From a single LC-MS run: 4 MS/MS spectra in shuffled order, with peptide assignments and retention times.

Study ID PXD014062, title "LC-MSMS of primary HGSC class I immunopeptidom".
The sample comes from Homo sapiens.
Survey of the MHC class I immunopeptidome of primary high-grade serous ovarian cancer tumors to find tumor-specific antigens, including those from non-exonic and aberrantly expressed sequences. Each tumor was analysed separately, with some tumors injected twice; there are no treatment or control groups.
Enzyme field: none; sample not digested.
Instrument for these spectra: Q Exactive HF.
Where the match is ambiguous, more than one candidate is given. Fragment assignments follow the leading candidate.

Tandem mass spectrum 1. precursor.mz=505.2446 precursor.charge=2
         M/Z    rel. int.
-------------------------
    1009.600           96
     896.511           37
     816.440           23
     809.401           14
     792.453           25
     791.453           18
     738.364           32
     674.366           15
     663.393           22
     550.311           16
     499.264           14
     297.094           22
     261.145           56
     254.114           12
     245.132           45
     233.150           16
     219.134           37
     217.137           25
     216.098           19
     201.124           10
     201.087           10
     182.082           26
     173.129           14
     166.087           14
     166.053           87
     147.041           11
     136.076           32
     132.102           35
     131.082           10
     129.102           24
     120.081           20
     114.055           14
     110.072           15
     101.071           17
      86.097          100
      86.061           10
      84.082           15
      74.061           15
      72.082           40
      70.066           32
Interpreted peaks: 74.06 -> immonium T, 86.06 -> a1, 86.10 -> immonium L/I, 114.06 -> b1, 166.05 -> y1, 201.09 -> b2, 254.11 -> b3-H2O, 297.09 -> y2, 499.26 -> b5, 674.37 -> y6-CH4SO, 738.36 -> y6, 809.40 -> y7
Top hit: [Acetyl]-ASAARLTMM[Oxidation]
Match confidence: high
RT: 54.1 min

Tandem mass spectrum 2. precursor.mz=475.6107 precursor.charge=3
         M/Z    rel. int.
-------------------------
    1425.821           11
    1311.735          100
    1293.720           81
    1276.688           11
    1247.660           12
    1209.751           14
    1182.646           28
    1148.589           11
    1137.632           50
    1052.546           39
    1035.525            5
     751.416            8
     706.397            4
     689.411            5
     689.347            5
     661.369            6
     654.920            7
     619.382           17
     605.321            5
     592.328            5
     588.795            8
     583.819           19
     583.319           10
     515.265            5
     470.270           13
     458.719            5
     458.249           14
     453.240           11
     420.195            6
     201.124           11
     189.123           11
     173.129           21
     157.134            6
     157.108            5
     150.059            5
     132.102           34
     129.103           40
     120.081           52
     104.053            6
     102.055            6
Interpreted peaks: 120.08 -> immonium F, 132.10 -> y1, 453.24 -> b8²⁺, 458.25 -> b4, 583.32 -> b10²⁺, 605.32 -> b5, 1035.53 -> b9-NH3, 1052.55 -> b9, 1148.59 -> b10-NH3, 1276.69 -> b11-NH3, 1293.72 -> b11
Top hit: RPFGFSGRFLKL
Match confidence: high
RT: 89.8 min

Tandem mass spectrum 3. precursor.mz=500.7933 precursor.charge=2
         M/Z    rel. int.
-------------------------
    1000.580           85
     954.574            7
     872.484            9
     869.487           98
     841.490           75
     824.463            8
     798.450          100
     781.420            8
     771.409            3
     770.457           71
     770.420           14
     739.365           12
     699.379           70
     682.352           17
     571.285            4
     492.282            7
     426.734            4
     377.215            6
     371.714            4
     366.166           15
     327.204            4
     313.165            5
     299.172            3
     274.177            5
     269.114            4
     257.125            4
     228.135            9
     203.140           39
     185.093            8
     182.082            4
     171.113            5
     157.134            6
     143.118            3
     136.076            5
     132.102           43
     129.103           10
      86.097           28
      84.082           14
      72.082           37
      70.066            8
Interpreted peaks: 72.08 -> immonium V, 84.08 -> immonium K-NH3, 86.10 -> immonium L/I, 132.10 -> y1, 143.12 -> internal VA-CO, 171.11 -> internal VA, 203.14 -> y2, 426.73 -> b8-NH3²⁺, 492.28 -> precursor-NH3²⁺, 682.35 -> b6-NH3, 699.38 -> b6, 770.46 -> a7, 781.42 -> b7-NH3, 798.45 -> b7, 841.49 -> a8, 869.49 -> b8, 872.48 -> y8, 1000.58 -> precursor
Top hit: KVREGEVAL
Match confidence: high
RT: 39.5 min

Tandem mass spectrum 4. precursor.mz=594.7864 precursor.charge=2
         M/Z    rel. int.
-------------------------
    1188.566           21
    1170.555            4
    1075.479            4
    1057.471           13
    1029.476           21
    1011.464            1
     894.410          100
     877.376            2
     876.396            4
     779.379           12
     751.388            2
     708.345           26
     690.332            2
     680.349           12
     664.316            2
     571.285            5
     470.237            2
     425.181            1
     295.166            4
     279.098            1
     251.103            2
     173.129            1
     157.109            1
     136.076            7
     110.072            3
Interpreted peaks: 110.07 -> immonium H, 136.08 -> immonium Y, 251.10 -> internal DY-CO, 279.10 -> internal DY, 295.17 -> y2, 425.18 -> internal THAD, 470.24 -> b4, 571.29 -> b5, 680.35 -> a6, 690.33 -> b6-H2O, 708.35 -> b6, 751.39 -> a7, 779.38 -> b7, 876.40 -> b8-H2O, 877.38 -> b8-NH3, 894.41 -> b8, 1029.48 -> a9, 1057.47 -> b9, 1188.57 -> precursor
Top hit: RPSETHADYL
Match confidence: high
RT: 37.6 min